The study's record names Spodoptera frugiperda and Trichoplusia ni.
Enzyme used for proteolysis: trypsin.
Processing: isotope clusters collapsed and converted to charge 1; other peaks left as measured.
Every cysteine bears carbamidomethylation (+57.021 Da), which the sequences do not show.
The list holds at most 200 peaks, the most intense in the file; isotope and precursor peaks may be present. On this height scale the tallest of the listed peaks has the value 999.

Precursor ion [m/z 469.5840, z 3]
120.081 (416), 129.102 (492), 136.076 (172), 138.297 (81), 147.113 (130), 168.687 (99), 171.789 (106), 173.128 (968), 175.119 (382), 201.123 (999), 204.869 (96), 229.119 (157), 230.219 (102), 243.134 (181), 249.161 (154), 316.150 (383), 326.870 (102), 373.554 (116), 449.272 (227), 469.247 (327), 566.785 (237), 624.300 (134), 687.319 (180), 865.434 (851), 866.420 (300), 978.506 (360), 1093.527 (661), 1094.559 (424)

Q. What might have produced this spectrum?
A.
- LSIDLSDDVSSKK | 99%

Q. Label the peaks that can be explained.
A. {"201.123": "b_2", "173.128": "a_2", "865.434": "y_8", "1093.527": "y_10", "129.102": "y_1-H2O", "316.150": "SID internal", "978.506": "y_9", "449.272": "y_4", "229.119": "ID internal", "147.113": "y_1"}

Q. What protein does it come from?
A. Dentin sialophosphoprotein (LOC113497177, A0A7E5VVM6, Trichoplusia ni), residues 674 to 686.

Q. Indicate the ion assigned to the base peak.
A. You are looking at b_2 at m/z 201.123, which corresponds to the first 2 residues (LS), charge 1+.

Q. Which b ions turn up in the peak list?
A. b2.

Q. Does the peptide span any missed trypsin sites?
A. After K12; 1 in total.